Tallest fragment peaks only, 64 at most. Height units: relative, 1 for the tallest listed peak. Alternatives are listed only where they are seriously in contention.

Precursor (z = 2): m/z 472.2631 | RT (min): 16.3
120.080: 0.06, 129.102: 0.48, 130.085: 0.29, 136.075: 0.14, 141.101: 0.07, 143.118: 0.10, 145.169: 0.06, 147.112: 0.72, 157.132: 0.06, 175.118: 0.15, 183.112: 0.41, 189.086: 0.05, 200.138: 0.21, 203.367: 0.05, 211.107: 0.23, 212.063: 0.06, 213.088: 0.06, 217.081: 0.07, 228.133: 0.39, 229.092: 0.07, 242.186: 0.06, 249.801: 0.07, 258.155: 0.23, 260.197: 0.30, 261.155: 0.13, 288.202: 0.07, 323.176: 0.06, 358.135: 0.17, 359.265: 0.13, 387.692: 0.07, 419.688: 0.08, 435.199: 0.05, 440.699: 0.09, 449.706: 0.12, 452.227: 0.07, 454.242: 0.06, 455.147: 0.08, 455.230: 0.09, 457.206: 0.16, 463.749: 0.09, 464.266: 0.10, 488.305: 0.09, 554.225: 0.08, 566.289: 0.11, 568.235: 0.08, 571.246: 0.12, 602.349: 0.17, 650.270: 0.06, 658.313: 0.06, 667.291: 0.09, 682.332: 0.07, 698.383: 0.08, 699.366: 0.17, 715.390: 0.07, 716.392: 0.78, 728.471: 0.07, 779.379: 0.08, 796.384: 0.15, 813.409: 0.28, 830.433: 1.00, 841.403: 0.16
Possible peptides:
1. LNNNEVIK - 99%
Theoretical neutral mass: 942.5134 Da; Explained intensity: 61%; Bond coverage: 7 of 7; Source protein: peptidylprolyl isomerase (fkb-5, Q95Q60); Species: Caenorhabditis elegans; Residues the ladder does not order: none
Fragment annotation: 147.112 [y1], 260.197 [y2], 359.265 [y3], 488.305 [y4], 602.349 [y5], 716.392 [y6], 830.433 [y7], 228.133 [b2], 129.102 [y1-H2O], 130.085 [y1-NH3], 242.186 [y2-H2O], 698.383 [y6-H2O], 699.366 [y6-NH3], 813.409 [y7-NH3], 211.107 [b2-NH3], 568.235 [b5-NH3], 200.138 [a2], 463.749 [p-NH3 2+], 229.092 [internal NN], 358.135 [internal NNE], 457.206 [internal NNEV]

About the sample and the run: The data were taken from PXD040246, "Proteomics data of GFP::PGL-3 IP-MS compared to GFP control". Sample: Caenorhabditis elegans. Sample conditions: material: embryos; treatment: heat stress (26 °C); extract: GFP-Trap immunoprecipitation. The peptides come from proteins digested with trypsin. Fragment spectra were generated by HCD and measured on Orbitrap Exploris 480.